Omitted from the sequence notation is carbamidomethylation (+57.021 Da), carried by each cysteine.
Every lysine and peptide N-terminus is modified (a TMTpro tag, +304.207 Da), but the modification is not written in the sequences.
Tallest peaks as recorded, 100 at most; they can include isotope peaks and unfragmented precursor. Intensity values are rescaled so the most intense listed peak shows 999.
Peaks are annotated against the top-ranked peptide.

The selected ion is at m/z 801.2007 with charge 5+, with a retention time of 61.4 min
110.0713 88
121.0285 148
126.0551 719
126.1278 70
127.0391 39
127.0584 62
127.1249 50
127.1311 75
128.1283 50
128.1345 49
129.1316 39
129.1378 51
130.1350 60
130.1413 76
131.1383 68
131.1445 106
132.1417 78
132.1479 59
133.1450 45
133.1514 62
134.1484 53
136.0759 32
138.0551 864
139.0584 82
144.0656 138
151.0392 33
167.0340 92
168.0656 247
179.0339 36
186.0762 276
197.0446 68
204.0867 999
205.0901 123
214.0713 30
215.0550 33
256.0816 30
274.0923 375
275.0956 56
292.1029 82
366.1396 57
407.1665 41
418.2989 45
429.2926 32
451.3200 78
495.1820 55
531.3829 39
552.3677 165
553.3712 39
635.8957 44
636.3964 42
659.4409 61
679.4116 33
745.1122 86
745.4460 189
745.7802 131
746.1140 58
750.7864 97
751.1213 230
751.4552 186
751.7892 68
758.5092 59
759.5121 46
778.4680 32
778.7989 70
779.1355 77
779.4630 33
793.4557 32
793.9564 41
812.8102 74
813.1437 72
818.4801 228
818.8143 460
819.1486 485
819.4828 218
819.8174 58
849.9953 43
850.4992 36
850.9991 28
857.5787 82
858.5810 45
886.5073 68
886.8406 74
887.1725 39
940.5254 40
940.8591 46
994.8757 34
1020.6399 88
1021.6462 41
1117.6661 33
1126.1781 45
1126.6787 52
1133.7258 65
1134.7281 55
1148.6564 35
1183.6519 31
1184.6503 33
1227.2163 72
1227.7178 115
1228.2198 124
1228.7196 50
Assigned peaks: 451.3200 y1 +K | 552.3677 y2 +T | 418.2989 b1 +L | 531.3829 b2 +L | 659.4409 b3 +Q | 758.5092 b4 +V | 857.5787 b5 +V | 1020.6399 b6 +Y | 1133.7258 b7 +L | 635.8957 b8^2 +H | 679.4116 b9^2 +S | 793.4557 b11^2 +NN | 849.9953 b12^2 +I | 138.0551 HexNAc fragment | 144.0656 HexNAc fragment | 168.0656 HexNAc-2H2O | 186.0762 HexNAc-H2O | 204.0867 HexNAc | 274.0923 NeuAc-H2O | 292.1029 NeuAc | 366.1396 HexHexNAc | 750.7864 Y0^3 | 818.4801 Y1^3 | 1227.2163 Y1^2 | 110.0713 Imm-H | 136.0759 Imm-Y | 126.1278 tag reporter | 127.1249 tag reporter | 127.1311 tag reporter | 128.1283 tag reporter | 128.1345 tag reporter | 129.1316 tag reporter | 129.1378 tag reporter | 130.1350 tag reporter | 130.1413 tag reporter | 131.1383 tag reporter | 131.1445 tag reporter | 132.1417 tag reporter | 132.1479 tag reporter | 133.1450 tag reporter | 133.1514 tag reporter | 134.1484 tag reporter | 139.0584 HexNAc fragment iso1 | 205.0901 HexNAc iso1 | 275.0956 NeuAc-H2O iso1 | 553.3712 y2 iso1 | 636.3964 b8^2 iso1 | 751.1213 Y0^3 iso1 | 751.4552 Y0^3 iso2 | 751.7892 Y0^3 iso3 | 759.5121 b4 iso1 | 793.9564 b11^2 iso1 | 818.8143 Y1^3 iso1 | 819.1486 Y1^3 iso2 | 819.4828 Y1^3 iso3 | 850.4992 b12^2 iso1 | 850.9991 b12^2 iso2 | 858.5810 b5 iso1 | 1021.6462 b6 iso1 | 1134.7281 b7 iso1 | 1227.7178 Y1^2 iso1 | 1228.2198 Y1^2 iso2 | 1228.7196 Y1^2 iso3
Proposed sequence: LLQVVYLHSNN(+1751.62)ITK
Match confidence: 0.90
Close rivals: -
PTMs: an N-glycan of composition HexNAc4Hex4NeuAc1 on N11
Calculated mass: 4000.9635 Da
Mass error: +0.9 ppm
Share of listed intensity explained: 74%
Backbone bonds with an ion: 12 of 13
Source protein: Biglycan (BGN, P21810)
Position in protein: 301-314
Protein's organism: Homo sapiens
Order taken from the database: none

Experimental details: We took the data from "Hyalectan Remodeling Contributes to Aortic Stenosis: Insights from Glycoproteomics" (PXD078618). This one is from Homo sapiens. Guanidine HCl extracts of valve leaflets; reduction, alkylation, trypsin/LysC digestion, C18 cleanup, TMTpro 16plex labelling, HILIC-Z glycopeptide enrichment into 16 fractions; nanoLC C18 on Orbitrap Ascend with HCD-alt-EThcD. Conditions of this sample: material: aortic valve leaflet; extract: guanidine HCl extract, glycopeptide enriched (HILIC-Z); multiplexed groups: control valve, noncalcified and calcified regions of diseased valve, pooled reference. enzyme=trypsin. Instrument and fragmentation method: Orbitrap Ascend, HCD.